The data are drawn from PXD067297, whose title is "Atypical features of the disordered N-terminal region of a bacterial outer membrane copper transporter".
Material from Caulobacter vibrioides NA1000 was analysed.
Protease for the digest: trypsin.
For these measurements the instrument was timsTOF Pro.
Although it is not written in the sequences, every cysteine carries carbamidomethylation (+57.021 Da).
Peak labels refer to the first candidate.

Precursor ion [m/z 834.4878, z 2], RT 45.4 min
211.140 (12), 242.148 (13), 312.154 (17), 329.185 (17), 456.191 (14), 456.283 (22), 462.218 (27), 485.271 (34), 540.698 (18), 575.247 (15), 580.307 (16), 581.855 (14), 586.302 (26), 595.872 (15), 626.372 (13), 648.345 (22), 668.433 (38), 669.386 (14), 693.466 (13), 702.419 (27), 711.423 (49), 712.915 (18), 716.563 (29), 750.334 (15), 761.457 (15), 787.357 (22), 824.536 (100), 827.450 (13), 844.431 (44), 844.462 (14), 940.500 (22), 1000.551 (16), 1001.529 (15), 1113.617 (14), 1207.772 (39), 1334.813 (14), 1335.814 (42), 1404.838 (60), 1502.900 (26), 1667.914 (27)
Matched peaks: 462.218 y4, 844.431 y8, 1000.551 y9, 1113.617 y10, 242.148 b3, 456.283 b5, 668.433 b7, 824.536 b8, 1334.813 b13, 711.423 b14 2+, 1404.838 b14-NH3, 702.419 b14-H2O 2+, 1502.900 b15-H2O
Peptide: AVATLVLRPTALQSVE
Conf.: near certain, 99%
PTMs: none; Chemical formula: C74H130N20O23; Intensity explained: 46%; Protein: Serine protease, peptidase family S9A (CCNA_03802, A0A0H3CD87); Precursor neutral mass: 1666.961 Da; Order taken from the database: A1-A3, T4-L5, P9-L12, V15-E16